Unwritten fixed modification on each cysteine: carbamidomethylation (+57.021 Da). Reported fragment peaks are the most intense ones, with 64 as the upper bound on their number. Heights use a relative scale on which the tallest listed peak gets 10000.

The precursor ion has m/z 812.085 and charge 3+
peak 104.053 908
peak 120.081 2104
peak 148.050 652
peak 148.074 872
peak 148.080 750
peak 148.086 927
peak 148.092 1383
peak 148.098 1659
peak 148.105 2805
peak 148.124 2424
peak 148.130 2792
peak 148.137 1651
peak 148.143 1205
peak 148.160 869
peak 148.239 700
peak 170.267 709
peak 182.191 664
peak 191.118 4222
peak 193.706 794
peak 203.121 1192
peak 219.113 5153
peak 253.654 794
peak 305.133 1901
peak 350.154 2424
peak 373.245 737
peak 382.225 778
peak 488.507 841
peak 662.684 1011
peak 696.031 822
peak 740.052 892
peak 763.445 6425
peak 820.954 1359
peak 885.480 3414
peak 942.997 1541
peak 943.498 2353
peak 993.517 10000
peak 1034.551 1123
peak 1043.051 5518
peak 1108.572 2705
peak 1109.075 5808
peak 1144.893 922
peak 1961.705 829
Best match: AFMVTDEDIRKQEELVQQVR 90%
PTMs: none; Elemental formula: C104H172N30O35S; Monoisotopic mass: 2433.2322 Da; Backbone bonds with an ion: 7 of 19; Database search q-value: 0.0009; Organism: Homo sapiens; Neutral mass: 2433.233 Da; Residues the ladder does not order: A1-F2, I9-R20
Explained peaks: immonium M at 104.05; immonium F at 120.08; a2+ at 191.12; b2+ at 219.11; b3+ at 350.15; y12++ at 763.45; y13++ at 820.95; y14++ at 885.48; y15++ at 943.00; y15++ isotope at 943.50; y16++ at 993.52; y17++ at 1043.05; y18++ at 1108.57; y18++ isotope at 1109.08

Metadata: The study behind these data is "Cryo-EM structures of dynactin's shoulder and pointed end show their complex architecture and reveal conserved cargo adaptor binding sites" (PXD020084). The sample material stems from Homo sapiens. The sample: run type: fraction series; material: purified dynactin complex from brain; treatment: BS3 crosslinking; dose: 1.5 mM BS3; time: 2 hours crosslinking at 4 °C; extract: strong cation exchange crosslink enrichment; fraction: SCX fractions 18-19. Digestion enzyme: trypsin. Run on Orbitrap Fusion Lumos.